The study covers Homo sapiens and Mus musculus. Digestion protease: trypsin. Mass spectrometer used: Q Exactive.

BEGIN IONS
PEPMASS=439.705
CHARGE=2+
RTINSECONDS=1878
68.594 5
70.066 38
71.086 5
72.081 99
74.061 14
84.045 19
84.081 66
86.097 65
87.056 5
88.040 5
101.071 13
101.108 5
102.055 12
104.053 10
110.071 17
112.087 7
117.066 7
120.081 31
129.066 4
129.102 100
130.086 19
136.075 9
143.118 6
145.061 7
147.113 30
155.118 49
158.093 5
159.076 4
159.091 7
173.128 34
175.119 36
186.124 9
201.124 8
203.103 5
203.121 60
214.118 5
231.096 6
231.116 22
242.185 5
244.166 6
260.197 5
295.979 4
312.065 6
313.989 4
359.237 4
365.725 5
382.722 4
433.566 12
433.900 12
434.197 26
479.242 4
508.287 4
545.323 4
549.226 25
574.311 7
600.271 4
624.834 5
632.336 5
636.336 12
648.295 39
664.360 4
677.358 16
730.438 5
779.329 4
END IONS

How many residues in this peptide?
A total of 8 residues.

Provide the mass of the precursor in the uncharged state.
The value is 877.395 Da, the product of (m/z − 1.00728) and 2.

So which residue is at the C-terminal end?
Arginine, i.e. R.

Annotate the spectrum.
m/z 175.119: y1 +R
m/z 434.197: y4 +SGD
m/z 549.226: y5 +D
m/z 648.295: y6 +V
m/z 779.329: y7 +M
m/z 231.116: b2 +VM
m/z 158.093: y1-NH3
m/z 203.121: a2
m/z 72.081: Imm-V
m/z 88.040: Imm-D
m/z 104.053: Imm-M
m/z 112.087: Imm-R-NH3

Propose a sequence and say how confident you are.
VMVDSGDR (99%)

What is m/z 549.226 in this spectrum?
The peak at m/z 549.226 is y5: the last 5 residues (DSGDR), charge 1+.

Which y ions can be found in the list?
y1, y4, y5, y6 and y7.

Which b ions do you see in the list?
b2.

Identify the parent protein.
Ral GTPase-activating protein subunit beta (RALGAPB, Q86X10, Homo sapiens), residues 796 to 803; it is shared, with other genes numbering 1.